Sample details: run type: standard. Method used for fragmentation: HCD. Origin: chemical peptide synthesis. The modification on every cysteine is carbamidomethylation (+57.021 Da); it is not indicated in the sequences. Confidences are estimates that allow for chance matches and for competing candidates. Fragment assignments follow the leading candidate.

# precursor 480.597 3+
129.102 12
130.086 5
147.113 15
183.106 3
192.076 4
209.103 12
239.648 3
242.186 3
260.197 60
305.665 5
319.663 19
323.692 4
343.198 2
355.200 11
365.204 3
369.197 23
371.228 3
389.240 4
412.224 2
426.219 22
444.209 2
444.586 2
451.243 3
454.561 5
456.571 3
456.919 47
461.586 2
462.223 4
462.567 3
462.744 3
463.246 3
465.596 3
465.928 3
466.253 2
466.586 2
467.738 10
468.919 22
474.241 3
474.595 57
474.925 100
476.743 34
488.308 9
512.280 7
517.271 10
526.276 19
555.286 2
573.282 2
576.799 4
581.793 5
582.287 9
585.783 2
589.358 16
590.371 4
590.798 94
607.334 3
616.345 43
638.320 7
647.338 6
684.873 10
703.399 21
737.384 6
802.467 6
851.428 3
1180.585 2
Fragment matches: 147.113 y1, 260.197 y2, 389.240 y3, 488.308 y4, 589.358 y5, 703.399 y6, 802.467 y7, 616.345 y10 2+, 684.873 y11 2+, 456.919 y11 3+, 209.103 b2, 365.204 b3, 183.106 b3 2+, 239.648 b4 2+, 638.320 b5, 319.663 b5 2+, 737.384 b6, 369.197 b6 2+, 851.428 b7, 426.219 b7 2+, 476.743 b8 2+, 526.276 b9 2+, 1180.585 b10, 590.798 b10 2+, 647.338 b11 2+, 129.102 y1-H2O, 130.086 y1-NH3, 242.186 y2-H2O, 371.228 y3-H2O, 343.198 y6-H2O 2+, 607.334 y10-H2O 2+, 467.738 b8-H2O 2+, 517.271 b9-H2O 2+, 581.793 b10-H2O 2+, 582.287 b10-NH3 2+, 474.595 precursor-H2O 3+, 474.925 precursor-NH3 3+, 444.209 internal-NTVE
First choice: AHRLCVNTVEIK (confidence 99%)
Modifications: only the fixed ones
Monoisotopic mass: 1438.7715 Da
Backbone bonds with an ion: 11 of 11
Precursor neutral mass: 1438.769 Da